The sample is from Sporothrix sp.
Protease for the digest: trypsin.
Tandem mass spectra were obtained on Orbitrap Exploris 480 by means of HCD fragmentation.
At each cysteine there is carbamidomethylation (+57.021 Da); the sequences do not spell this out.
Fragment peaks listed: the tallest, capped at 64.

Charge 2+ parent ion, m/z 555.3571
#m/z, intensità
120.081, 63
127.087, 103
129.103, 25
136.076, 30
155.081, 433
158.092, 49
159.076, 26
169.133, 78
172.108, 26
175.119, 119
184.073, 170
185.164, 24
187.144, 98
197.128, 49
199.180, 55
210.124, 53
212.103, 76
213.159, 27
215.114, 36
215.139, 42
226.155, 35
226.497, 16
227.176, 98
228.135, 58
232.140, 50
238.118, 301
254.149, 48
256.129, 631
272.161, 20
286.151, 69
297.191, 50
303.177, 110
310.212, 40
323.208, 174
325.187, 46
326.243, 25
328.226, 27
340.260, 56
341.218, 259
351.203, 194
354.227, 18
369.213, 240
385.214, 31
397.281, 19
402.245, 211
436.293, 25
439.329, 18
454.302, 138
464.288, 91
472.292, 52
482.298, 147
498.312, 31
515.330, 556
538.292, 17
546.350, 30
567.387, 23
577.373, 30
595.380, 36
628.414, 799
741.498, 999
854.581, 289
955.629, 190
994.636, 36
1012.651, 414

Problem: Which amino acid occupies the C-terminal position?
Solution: Arginine (R)

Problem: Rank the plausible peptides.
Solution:
#1 PGTILILVAGR (0.99)

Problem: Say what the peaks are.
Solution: a2 = 127.087, b2 = 155.081, y1-NH3 = 158.092, internal GT = 159.076, y1 = 175.119, internal LV-CO = 185.164, internal TI-CO = 187.144, internal TI-H2O = 197.128, internal IL-CO = 199.180, internal LV = 213.159, y2-NH3 = 215.114, internal TI = 215.139, internal IL = 227.176, a3 = 228.135, y2 = 232.140, b3-H2O = 238.118, internal GTI-H2O = 254.149, b3 = 256.129, internal GTI = 272.161, y3-NH3 = 286.151, y3 = 303.177, internal TIL-H2O = 310.212, internal ILV = 326.243, internal TIL = 328.226, internal ILI = 340.260, a4 = 341.218, b4-H2O = 351.203, b4 = 369.213, internal ILVA = 397.281, y4 = 402.245, internal LILV = 439.329, a5 = 454.302, b5-H2O = 464.288, b5 = 482.298, y5 = 515.330, parent-H2O²⁺ = 546.350, a6 = 567.387, b6-H2O = 577.373, b6 = 595.380, y6 = 628.414, y7 = 741.498, y8 = 854.581, y9 = 955.629, y10-H2O = 994.636, y10 = 1012.651

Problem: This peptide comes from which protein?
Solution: 60S ribosomal protein L6 (RPL6, A0ABP0CDF1, Sporothrix eucalyptigena), residues 55 to 65; number of other genes with the same peptide: 1.